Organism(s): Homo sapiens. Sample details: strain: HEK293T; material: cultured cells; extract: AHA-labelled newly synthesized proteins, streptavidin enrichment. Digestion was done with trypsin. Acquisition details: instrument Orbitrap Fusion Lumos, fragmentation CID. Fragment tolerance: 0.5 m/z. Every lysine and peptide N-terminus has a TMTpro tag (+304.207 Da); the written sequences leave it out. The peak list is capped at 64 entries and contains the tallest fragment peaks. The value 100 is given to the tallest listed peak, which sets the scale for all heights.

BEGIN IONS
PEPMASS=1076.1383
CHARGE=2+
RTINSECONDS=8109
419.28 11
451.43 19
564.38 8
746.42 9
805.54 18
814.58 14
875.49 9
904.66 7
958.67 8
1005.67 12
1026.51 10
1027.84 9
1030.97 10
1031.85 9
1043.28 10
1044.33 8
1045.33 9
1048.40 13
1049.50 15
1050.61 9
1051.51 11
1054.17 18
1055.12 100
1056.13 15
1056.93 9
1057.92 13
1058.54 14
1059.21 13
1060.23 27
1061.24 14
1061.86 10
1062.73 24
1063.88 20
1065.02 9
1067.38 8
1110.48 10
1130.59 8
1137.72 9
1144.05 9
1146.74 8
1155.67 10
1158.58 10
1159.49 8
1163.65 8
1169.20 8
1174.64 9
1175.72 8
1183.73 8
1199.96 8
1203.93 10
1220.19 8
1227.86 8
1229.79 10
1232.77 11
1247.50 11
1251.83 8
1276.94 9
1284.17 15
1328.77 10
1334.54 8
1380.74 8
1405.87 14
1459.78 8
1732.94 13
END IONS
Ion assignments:
* 451.43 = y1 +K
* 564.38 = y2 +L
* 805.54 = y4 +LQ
* 904.66 = y5 +V
* 1005.67 = y6 +T
* 1062.73 = y7 +G
* 1276.94 = y9 +TL
* 1405.87 = y10 +E
* 1732.94 = y13 +PMV
* 419.28 = b1 +N
* 746.42 = b4 +PMV
* 875.49 = b5 +E
* 1146.74 = b8 +TLG
* 1459.78 = b11 +TVL
* 958.67 = b6-H2O
* 1328.77 = b10-H2O
* 1067.38 = precursor-H2O++
* 1063.88 = y7 isotope
Best match: NPMVETLGTVLQLK
Est. probability: 99%
Mods: only the fixed ones | Molecular formula: C84[13C]14H169N19[15N]4O27S | Calculated monoisotopic mass: 2150.2630 Da | Bond coverage: 10 of 13 | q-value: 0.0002 | Species: Homo sapiens | Observed mass: 2150.262 Da | Order taken from the database: P2-V4, T6-L7